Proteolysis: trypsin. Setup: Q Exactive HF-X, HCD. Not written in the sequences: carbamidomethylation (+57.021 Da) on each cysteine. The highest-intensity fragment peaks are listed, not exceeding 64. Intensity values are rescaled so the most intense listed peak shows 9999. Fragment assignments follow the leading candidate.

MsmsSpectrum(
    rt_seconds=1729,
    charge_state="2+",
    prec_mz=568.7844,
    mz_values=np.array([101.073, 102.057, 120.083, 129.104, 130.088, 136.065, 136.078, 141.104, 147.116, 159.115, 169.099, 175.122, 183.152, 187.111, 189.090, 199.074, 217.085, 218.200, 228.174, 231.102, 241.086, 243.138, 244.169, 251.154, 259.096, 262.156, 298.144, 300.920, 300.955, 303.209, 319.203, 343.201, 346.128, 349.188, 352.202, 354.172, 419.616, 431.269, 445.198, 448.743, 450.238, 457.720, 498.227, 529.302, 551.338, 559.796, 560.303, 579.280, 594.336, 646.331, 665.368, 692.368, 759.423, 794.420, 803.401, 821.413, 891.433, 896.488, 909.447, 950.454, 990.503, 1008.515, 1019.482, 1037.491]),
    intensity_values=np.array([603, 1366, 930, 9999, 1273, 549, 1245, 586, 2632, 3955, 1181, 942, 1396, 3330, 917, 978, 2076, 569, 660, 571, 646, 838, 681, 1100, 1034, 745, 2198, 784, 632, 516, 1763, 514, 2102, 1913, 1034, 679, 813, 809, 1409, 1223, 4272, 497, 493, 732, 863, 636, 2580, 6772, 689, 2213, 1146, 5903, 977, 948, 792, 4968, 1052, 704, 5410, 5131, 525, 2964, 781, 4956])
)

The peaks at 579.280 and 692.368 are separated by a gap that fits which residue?
The gap is 113.088, which matches leucine or isoleucine (L/I), residue mass 113.084.

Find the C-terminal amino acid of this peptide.
R (arginine).

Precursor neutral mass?
With 1.00728 as the proton mass, (m/z − 1.00728) × 2 = 1135.554 Da.

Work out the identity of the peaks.
175.122	y1
262.156	y2
349.188	y3
450.238	y4
579.280	y5
692.368	y6
821.413	y7
950.454	y8
1037.491	y9
187.111	b2
445.198	b4
803.401	y7-H2O
1019.482	y9-H2O
169.099	b2-H2O
298.144	b3-H2O
159.115	a2
189.090	internal TS
199.074	internal SE-H2O
217.085	internal SE
231.102	internal ET
241.086	internal EE-H2O
243.138	internal EL
259.096	internal EE
346.128	internal SEE
102.057	immonium E

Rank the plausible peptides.
VSEELETSSR
Conf.: near certain
Lower-ranked matches: none found
Apparently also in the isolation window: KVDEAYGAGVK (2+, m/z 568.81): y1 147.116, b2 228.174, y3 303.209, b3 343.201, y5 431.269, y6 594.336, y7 665.368, y8 794.420, b9 891.433, y9 909.447, b10 990.503, y10 1008.515